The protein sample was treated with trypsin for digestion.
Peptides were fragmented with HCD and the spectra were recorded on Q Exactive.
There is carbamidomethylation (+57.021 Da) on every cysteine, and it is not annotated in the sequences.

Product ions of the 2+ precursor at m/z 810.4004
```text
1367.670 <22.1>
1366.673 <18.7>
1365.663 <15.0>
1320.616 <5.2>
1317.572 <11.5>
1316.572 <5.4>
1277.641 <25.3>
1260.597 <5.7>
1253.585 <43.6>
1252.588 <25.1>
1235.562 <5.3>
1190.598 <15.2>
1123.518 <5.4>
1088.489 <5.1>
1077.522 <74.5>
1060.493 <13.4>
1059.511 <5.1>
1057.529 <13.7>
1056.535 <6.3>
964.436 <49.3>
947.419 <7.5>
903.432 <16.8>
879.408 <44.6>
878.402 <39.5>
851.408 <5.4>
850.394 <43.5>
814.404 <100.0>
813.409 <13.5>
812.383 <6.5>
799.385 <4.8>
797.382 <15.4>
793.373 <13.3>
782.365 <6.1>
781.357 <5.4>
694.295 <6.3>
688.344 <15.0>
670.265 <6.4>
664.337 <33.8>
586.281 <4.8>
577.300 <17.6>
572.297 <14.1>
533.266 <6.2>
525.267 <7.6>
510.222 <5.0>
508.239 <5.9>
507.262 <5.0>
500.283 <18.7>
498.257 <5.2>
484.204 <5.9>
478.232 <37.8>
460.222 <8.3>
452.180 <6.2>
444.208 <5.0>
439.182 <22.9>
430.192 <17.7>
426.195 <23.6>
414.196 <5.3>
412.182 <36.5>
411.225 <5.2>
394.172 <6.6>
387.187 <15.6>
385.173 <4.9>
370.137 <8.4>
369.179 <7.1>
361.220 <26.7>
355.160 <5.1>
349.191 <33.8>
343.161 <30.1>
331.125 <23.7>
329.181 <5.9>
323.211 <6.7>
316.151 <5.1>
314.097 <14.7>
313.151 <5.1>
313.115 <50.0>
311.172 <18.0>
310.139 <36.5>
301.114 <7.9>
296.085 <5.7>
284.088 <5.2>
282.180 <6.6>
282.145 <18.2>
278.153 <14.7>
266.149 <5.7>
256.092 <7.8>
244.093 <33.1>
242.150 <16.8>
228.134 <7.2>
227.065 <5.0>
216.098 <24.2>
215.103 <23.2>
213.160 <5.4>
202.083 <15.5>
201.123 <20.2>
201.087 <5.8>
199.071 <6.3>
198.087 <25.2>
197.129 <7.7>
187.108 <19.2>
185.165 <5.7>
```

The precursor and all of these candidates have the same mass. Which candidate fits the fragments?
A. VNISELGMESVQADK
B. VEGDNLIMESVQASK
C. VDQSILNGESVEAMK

Answer: C
A count of matched b and y ions gives 3 for A, 2 for B and 14 for C.

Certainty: 99%
Peak identities: 278.153 [y2] | 349.191 [y3] | 478.232 [y4] | 577.300 [y5] | 664.337 [y6] | 793.373 [y7] | 850.394 [y8] | 964.436 [y9] | 1077.522 [y10] | 1190.598 [y11] | 1277.641 [y12] | 215.103 [b2] | 343.161 [b3] | 430.192 [b4] | 460.222 [y4-H2O] | 947.419 [y9-NH3] | 1059.511 [y10-H2O] | 1060.493 [y10-NH3] | 1260.597 [y12-NH3] | 412.182 [b4-H2O] | 525.267 [b5-H2O] | 1253.585 [b12-H2O] | 187.108 [a2] | 301.114 [int NGE] | 311.172 [int QSI-H2O] | 313.115 [int DQS-H2O] | 316.151 [int ESV] | 329.181 [int QSI] | 331.125 [int DQS] | 387.187 [int SVEA] | 414.196 [int LNGE] | 444.208 [int DQSI]